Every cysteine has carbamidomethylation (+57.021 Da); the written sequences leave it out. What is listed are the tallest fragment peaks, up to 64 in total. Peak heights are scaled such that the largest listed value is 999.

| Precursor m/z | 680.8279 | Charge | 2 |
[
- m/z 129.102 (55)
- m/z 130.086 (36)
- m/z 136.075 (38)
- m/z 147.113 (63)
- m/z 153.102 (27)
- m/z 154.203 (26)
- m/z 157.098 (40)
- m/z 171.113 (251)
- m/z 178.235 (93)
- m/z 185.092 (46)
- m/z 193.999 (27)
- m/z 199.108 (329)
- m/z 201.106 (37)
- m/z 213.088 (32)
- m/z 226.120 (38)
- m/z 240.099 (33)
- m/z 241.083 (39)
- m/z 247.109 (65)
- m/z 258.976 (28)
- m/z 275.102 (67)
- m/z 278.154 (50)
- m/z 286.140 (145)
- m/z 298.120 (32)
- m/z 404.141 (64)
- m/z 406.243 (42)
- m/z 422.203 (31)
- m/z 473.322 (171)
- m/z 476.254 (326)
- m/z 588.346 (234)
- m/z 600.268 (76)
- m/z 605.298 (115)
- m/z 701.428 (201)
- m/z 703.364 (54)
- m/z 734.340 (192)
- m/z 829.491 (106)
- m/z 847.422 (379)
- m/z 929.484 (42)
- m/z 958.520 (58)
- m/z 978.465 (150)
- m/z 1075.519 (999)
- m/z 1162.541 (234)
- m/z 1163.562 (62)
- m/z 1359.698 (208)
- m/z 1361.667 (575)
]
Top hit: TPSPMLEEPTMK (prob. 99%)
Molecular formula: C58H97N13O20S2; Calculated mass: 1359.6414 Da; Precursor mass error: -0.1 ppm; Share of listed intensity explained: 59%; Bonds covered: 9 of 11; Protein's organism: Trichoplusia ni; Observed mass: 1359.641 Da; Order taken from the database: T1-P2, P9-T10
Fragment assignments:
[
- m/z 129.102 (55) y1-H2O+
- m/z 130.086 (36) y1-NH3+
- m/z 136.075 (38) unassigned
- m/z 147.113 (63) y1+
- m/z 153.102 (27) unassigned
- m/z 154.203 (26) unassigned
- m/z 157.098 (40) int. PS-CO
- m/z 171.113 (251) a2+
- m/z 178.235 (93) unassigned
- m/z 185.092 (46) int. PS
- m/z 193.999 (27) unassigned
- m/z 199.108 (329) b2+
- m/z 201.106 (37) unassigned
- m/z 213.088 (32) unassigned
- m/z 226.120 (38) unassigned
- m/z 240.099 (33) unassigned
- m/z 241.083 (39) unassigned
- m/z 247.109 (65) unassigned
- m/z 258.976 (28) unassigned
- m/z 275.102 (67) unassigned
- m/z 278.154 (50) y2+
- m/z 286.140 (145) b3+
- m/z 298.120 (32) unassigned
- m/z 404.141 (64) unassigned
- m/z 406.243 (42) unassigned
- m/z 422.203 (31) unassigned
- m/z 473.322 (171) unassigned
- m/z 476.254 (326) y4+
- m/z 588.346 (234) unassigned
- m/z 600.268 (76) int. PMLEE
- m/z 605.298 (115) y5+
- m/z 701.428 (201) unassigned
- m/z 703.364 (54) unassigned
- m/z 734.340 (192) y6+
- m/z 829.491 (106) unassigned
- m/z 847.422 (379) y7+
- m/z 929.484 (42) unassigned
- m/z 958.520 (58) unassigned
- m/z 978.465 (150) y8+
- m/z 1075.519 (999) y9+
- m/z 1162.541 (234) y10+
- m/z 1163.562 (62) unassigned
- m/z 1359.698 (208) unassigned
- m/z 1361.667 (575) unassigned
]

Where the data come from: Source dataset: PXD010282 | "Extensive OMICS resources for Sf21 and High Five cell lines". The study's record names Spodoptera frugiperda and Trichoplusia ni. Sample conditions: strain: High Five; material: cells; extract: tryptic peptides, high pH reversed-phase prefractionated; method: MaxQuant Andromeda peak list, HCD FTMS. The protein sample was treated with trypsin for digestion. Note that fragments of known charge are reported as if singly charged.